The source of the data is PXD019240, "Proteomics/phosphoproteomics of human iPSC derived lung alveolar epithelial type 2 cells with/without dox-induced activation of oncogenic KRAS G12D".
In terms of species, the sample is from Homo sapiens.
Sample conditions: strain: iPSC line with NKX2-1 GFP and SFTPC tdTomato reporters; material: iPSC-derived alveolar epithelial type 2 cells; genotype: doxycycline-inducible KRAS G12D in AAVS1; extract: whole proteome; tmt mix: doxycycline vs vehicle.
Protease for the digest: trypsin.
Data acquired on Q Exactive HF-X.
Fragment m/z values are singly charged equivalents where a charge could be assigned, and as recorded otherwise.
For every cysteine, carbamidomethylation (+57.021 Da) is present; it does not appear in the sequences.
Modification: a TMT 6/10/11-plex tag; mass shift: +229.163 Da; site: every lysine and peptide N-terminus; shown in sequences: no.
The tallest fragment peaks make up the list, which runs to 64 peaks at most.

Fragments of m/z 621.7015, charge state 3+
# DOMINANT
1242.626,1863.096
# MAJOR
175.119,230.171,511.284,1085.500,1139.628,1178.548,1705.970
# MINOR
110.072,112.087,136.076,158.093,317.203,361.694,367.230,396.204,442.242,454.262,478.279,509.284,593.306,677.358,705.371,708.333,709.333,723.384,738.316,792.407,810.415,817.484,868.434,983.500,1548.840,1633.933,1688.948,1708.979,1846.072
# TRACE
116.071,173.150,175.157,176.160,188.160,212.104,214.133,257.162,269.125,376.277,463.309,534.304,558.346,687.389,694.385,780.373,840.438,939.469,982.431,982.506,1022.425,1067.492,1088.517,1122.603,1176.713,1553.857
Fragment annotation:
  376.277 y1 +K
  463.309 y2 +S
  1176.713 y6
  317.203 b1 +S
  558.346 b3 +LQ
  687.389 b4 +E
  1863.096 p
  230.171 tag ion
Interpretation: SLQENKNQSK - 0.90
Mods: only the fixed ones
Molecular formula: C71[13C]12H142N19[15N]3O25
Intensity explained: 17%
Bond coverage: 5 of 9
From protein: Golgin subfamily A member 4 (GOLGA4, Q13439)